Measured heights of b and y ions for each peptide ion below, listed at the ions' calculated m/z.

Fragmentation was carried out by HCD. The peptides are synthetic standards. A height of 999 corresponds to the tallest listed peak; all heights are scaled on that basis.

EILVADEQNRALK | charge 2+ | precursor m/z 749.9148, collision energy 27
147.113 -> I=210 y1
243.134 -> I=539 b2
260.197 -> I=110 y2
331.234 -> I=50 y3
356.218 -> I=679 b3
455.286 -> I=230 b4
487.257 -> I=20 y8(2+)
487.335 -> I=40 y4
522.775 -> I=140 y9(2+)
526.324 -> I=70 b5
572.309 -> I=360 y10(2+)
584.801 -> I=70 b10(2+)
601.378 -> I=80 y5
620.320 -> I=170 b11(2+)
628.852 -> I=839 y11(2+)
641.350 -> I=80 b6
685.394 -> I=140 y12(2+)
729.437 -> I=150 y6
770.393 -> I=30 b7
858.479 -> I=330 y7
898.452 -> I=70 b8
973.506 -> I=410 y8
1044.543 -> I=999 y9
1143.612 -> I=400 y10
1168.596 -> I=40 b10
1239.633 -> I=100 b11
1256.696 -> I=200 y11
1352.717 -> I=190 b12

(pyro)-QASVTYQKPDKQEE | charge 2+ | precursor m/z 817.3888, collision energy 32
148.060 -> I=130 y1
270.108 -> I=140 b3
277.103 -> I=70 y2
369.177 -> I=310 b4
470.225 -> I=999 b5
533.257 -> I=130 y4
582.780 -> I=110 y9(2+)
633.288 -> I=320 b6
679.341 -> I=120 b12(2+)
682.838 -> I=80 y11(2+)
743.862 -> I=220 b13(2+)
745.336 -> I=929 y6
873.431 -> I=420 y7
1001.490 -> I=160 y8
1101.521 -> I=120 b10
1164.553 -> I=310 y9
1229.616 -> I=140 b11
1265.601 -> I=360 y10

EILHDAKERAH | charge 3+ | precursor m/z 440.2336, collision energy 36
156.077 -> I=999 y1
227.114 -> I=140 y2
243.134 -> I=70 b2
256.632 -> I=30 y4(2+)
320.680 -> I=130 y5(2+)
356.198 -> I=390 y6(2+)
383.215 -> I=150 y3
413.712 -> I=649 y7(2+)
482.241 -> I=859 y8(2+)
512.258 -> I=589 y4
538.783 -> I=210 y9(2+)
582.312 -> I=90 b10(2+)
640.353 -> I=210 y5
711.390 -> I=450 y6
826.417 -> I=719 y7

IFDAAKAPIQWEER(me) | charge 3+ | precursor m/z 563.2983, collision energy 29
189.135 -> I=40 y1
261.160 -> I=160 b2
318.177 -> I=80 y2
376.187 -> I=80 b3
407.727 -> I=30 b8(2+)
447.220 -> I=90 y3
486.251 -> I=60 y7(2+)
521.769 -> I=50 y8(2+)
585.817 -> I=150 y9(2+)
621.338 -> I=170 b11(2+)
633.299 -> I=230 y4
656.854 -> I=220 y11(2+)
714.367 -> I=999 y12(2+)
717.393 -> I=30 b7
761.358 -> I=160 y5
787.902 -> I=579 y13(2+)
814.446 -> I=30 b8
874.442 -> I=30 y6
927.530 -> I=30 b9
971.495 -> I=849 y7
1042.532 -> I=420 y8
1170.627 -> I=70 y9

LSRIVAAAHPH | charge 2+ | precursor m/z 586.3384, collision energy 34
156.077 -> I=350 y1
201.123 -> I=10 b2
253.130 -> I=999 y2
357.224 -> I=40 b3
390.188 -> I=20 y3
460.277 -> I=150 b9(2+)
508.804 -> I=30 b10(2+)
603.300 -> I=20 y6
640.414 -> I=10 b6
702.368 -> I=20 y7
711.451 -> I=60 b7
782.488 -> I=360 b8
815.452 -> I=20 y8
919.547 -> I=709 b9
971.553 -> I=10 y9

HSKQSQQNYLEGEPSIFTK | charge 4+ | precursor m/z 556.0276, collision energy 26
147.113 -> I=60 y1
177.100 -> I=220 b3(2+)
225.098 -> I=10 b2
248.160 -> I=30 y2
298.176 -> I=30 y5(2+)
346.703 -> I=639 y6(2+)
367.841 -> I=50 b9(3+)
395.229 -> I=70 y3
405.535 -> I=30 b10(3+)
411.224 -> I=30 y7(2+)
448.549 -> I=30 b11(3+)
467.557 -> I=20 b12(3+)
469.726 -> I=220 b8(2+)
508.313 -> I=50 y4
551.257 -> I=400 b9(2+)
560.798 -> I=20 y10(2+)
595.345 -> I=90 y5
607.799 -> I=260 b10(2+)
642.330 -> I=10 y11(2+)
672.321 -> I=220 b11(2+)
692.332 -> I=80 b18(3+)
692.398 -> I=999 y6
700.831 -> I=330 b12(2+)
765.353 -> I=160 b13(2+)
821.440 -> I=20 y7
824.401 -> I=30 b7
878.462 -> I=180 y8
1007.504 -> I=100 y9

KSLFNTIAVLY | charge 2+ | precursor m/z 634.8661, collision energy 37
182.081 -> I=909 y1
216.134 -> I=20 b2
295.165 -> I=699 y2
329.218 -> I=60 b3
346.192 -> I=110 b6(2+)
394.234 -> I=30 y3
402.734 -> I=50 b7(2+)
438.253 -> I=20 b8(2+)
476.287 -> I=50 b4
590.330 -> I=130 b5
691.377 -> I=609 b6
804.461 -> I=410 b7
875.499 -> I=999 b8
974.567 -> I=529 b9
1087.651 -> I=40 b10

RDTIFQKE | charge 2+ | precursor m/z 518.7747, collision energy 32
148.060 -> I=70 y1
272.135 -> I=70 b2
276.155 -> I=410 y2
317.171 -> I=10 b5(2+)
373.183 -> I=110 b3
404.214 -> I=40 y3
445.248 -> I=10 b7(2+)
486.267 -> I=639 b4
551.282 -> I=30 y4
633.336 -> I=939 b5
761.394 -> I=999 b6
889.489 -> I=60 b7

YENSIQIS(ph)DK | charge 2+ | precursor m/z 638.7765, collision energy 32
147.113 -> I=649 y1
262.140 -> I=80 y2
293.113 -> I=999 b2
407.156 -> I=150 b3
429.138 -> I=210 y3
494.188 -> I=130 b4
607.272 -> I=270 b5
783.365 -> I=120 y6
984.440 -> I=340 y8

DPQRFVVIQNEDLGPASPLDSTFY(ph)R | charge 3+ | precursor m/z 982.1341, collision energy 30
175.119 -> I=50 y1
418.149 -> I=60 y2
421.730 -> I=50 b7(2+)
478.272 -> I=30 b8(2+)
497.247 -> I=40 b4
539.734 -> I=190 y8(2+)
565.217 -> I=100 y3
583.250 -> I=170 y9(2+)
644.315 -> I=40 b5
663.844 -> I=60 b11(2+)
666.265 -> I=70 y4
667.295 -> I=500 y11(2+)
695.806 -> I=350 y12(2+)
721.357 -> I=140 b12(2+)
743.383 -> I=270 b6
752.348 -> I=50 y13(2+)
753.297 -> I=340 y5
777.899 -> I=40 b13(2+)
806.410 -> I=40 b14(2+)
842.452 -> I=470 b7
868.324 -> I=210 y6
933.971 -> I=80 b17(2+)
955.536 -> I=450 b8
981.408 -> I=70 y7
1078.460 -> I=999 y8
1083.595 -> I=180 b9
1165.493 -> I=360 y9
1197.637 -> I=50 b10
1236.530 -> I=100 y10
1326.680 -> I=90 b11
1333.582 -> I=360 y11
1390.604 -> I=280 y12
1441.707 -> I=140 b12
1503.688 -> I=40 y13
1554.791 -> I=130 b13
1611.812 -> I=160 b14

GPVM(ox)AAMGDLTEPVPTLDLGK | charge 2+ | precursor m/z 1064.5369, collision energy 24
147.113 -> I=20 y1
155.081 -> I=30 b2
204.134 -> I=120 y2
254.150 -> I=30 b3
317.218 -> I=140 y3
401.185 -> I=160 b4
432.245 -> I=210 y4
472.222 -> I=140 b5
543.260 -> I=290 b6
545.329 -> I=70 y5
646.377 -> I=30 y6
674.300 -> I=320 b7
731.321 -> I=80 b8
743.430 -> I=999 y7
842.498 -> I=30 y8
846.348 -> I=140 b9
937.966 -> I=80 y18(2+)
939.551 -> I=669 y9
959.432 -> I=150 b10
1036.026 -> I=20 y20(2+)
1060.480 -> I=130 b11
1068.594 -> I=210 y10
1169.641 -> I=300 y11
1189.523 -> I=260 b12
1282.725 -> I=170 y12
1286.576 -> I=20 b13
1385.644 -> I=360 b14
1397.752 -> I=140 y13
1454.774 -> I=529 y14
1482.697 -> I=20 b15
1583.744 -> I=30 b16
1585.814 -> I=280 y15
1656.851 -> I=170 y16
1696.828 -> I=40 b17
1727.888 -> I=110 y17
1811.855 -> I=30 b18
1874.924 -> I=20 y18
1924.939 -> I=30 b19

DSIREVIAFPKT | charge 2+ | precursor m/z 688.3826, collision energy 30
248.160 -> I=80 y2
345.213 -> I=589 y3
350.685 -> I=10 b6(2+)
407.227 -> I=20 b7(2+)
442.745 -> I=50 b8(2+)
472.251 -> I=20 b4
492.282 -> I=80 y4
563.319 -> I=40 y5
564.806 -> I=20 b10(2+)
601.294 -> I=20 b5
630.869 -> I=80 y11(2+)
676.403 -> I=10 y6
700.362 -> I=50 b6
813.446 -> I=110 b7
884.484 -> I=330 b8
1031.552 -> I=999 b9

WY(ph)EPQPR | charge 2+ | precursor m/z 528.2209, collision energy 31
175.119 -> I=60 y1
249.145 -> I=30 y4(2+)
272.172 -> I=519 y2
400.230 -> I=40 y3
430.116 -> I=230 b2
497.283 -> I=999 y4
559.159 -> I=110 b3
626.326 -> I=539 y5
656.212 -> I=30 b4
784.270 -> I=10 b5
869.355 -> I=849 y6